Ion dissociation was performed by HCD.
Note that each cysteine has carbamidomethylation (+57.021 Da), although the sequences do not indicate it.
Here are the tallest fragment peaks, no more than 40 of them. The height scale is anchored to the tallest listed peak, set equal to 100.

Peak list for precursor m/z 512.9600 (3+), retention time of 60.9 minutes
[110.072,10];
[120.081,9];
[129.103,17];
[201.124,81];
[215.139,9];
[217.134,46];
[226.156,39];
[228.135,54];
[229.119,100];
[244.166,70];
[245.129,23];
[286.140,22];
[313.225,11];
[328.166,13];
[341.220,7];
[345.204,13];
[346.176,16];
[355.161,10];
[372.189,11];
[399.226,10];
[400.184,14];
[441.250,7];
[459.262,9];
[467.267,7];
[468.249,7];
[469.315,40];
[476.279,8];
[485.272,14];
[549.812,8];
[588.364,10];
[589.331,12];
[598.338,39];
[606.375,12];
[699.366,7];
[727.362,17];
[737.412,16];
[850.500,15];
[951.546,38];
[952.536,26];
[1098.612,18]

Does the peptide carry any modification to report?
No.

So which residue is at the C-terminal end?
Lysine, K.

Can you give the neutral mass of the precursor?
Mass (neutral) 1535.858 Da, computed as (m/z − 1.00728) × 3.

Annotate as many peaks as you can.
{"y(2) +PK": 244.17, "y(4) +PK": 469.32, "y(5) +H": 606.38, "y(6) +M": 737.41, "y(7) +L": 850.50, "y(8) +T": 951.55, "y(8)++": 476.28, "y(9) +F": 1098.61, "y(9)++": 549.81, "y(10)++ +P": 598.34, "y(10)+++": 399.23, "b(2) +VE": 229.12, "y(1)-H2O": 129.10, "y(2)-H2O": 226.16, "y(8)-H2O++": 467.27, "y(10)-H2O++": 589.33, "a(2)": 201.12, "int TL": 215.14, "int PF-CO": 217.13, "int PF": 245.13, "int PFT-H2O": 328.17, "int PFT": 346.18, "int LPFT": 459.26, "int PFTLMH": 727.36, "imm(H)": 110.07, "imm(F)": 120.08}

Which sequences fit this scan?
  VELPFTLMHPKPK | firm